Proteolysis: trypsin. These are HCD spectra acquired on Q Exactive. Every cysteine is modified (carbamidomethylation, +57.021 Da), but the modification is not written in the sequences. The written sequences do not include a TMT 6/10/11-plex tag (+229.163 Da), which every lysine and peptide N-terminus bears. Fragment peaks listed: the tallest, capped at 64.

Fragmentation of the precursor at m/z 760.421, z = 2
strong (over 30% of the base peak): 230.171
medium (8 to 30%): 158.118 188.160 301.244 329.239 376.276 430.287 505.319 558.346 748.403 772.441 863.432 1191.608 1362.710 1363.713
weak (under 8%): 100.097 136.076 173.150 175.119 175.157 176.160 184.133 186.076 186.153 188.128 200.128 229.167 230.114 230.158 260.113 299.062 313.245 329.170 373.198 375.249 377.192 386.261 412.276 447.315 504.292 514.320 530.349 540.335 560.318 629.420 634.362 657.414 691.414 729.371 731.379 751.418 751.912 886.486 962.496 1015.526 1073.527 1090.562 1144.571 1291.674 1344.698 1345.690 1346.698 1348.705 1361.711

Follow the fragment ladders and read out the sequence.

The precursor appears at m/z 760.421 with charge 2+; its neutral mass is 1518.827 Da.

Take water plus a proton (19.018) as the start and read the y series from the C-terminus:
y1 376.276: +357.258 = K(+229.16)
y2 505.319: +129.043 = E
y3 634.362: +129.043 = E
y4 748.403: +114.041 = N
y5 863.432: +115.029 = D
y6 962.496: +99.064 = V
y7 1090.562: +128.066 = Q
y8 1191.608: +101.046 = T
From: last y ion; to: whole peptide (MH+); difference: 328.23 = V with the terminal +229.16

Starting from a proton (1.007), the b series reads from the N-terminus:
b1 329.239: +328.232 = V with the terminal +229.16
b2 430.287: +101.048 = T
b3 558.346: +128.059 = Q
b4 657.414: +99.068 = V
b5 772.441: +115.027 = D
b6 886.486: +114.045 = N
b7 1015.526: +129.040 = E
b8 1144.571: +129.045 = E
What is left from the last b ion to MH+ less water: 357.25 = K(+229.16)

The peptide matched here is VTQVDNEEK; its mass is calculated as 1518.830 Da.

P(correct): 0.99
Peak labels:
230.11 internal TQ
230.17 whole tag
301.24 a1
329.24 b1
376.28 y1
412.28 b2-H2O
430.29 b2
505.32 y2
530.35 a3
540.34 b3-H2O
558.35 b3
629.42 a4
634.36 y3
657.41 b4
731.38 y4-NH3
748.40 y4
751.42 precursor-H2O^2
751.91 precursor-NH3^2
772.44 b5
863.43 y5
886.49 b6
962.50 y6
1015.53 b7
1073.53 y7-NH3
1090.56 y7
1144.57 b8
1191.61 y8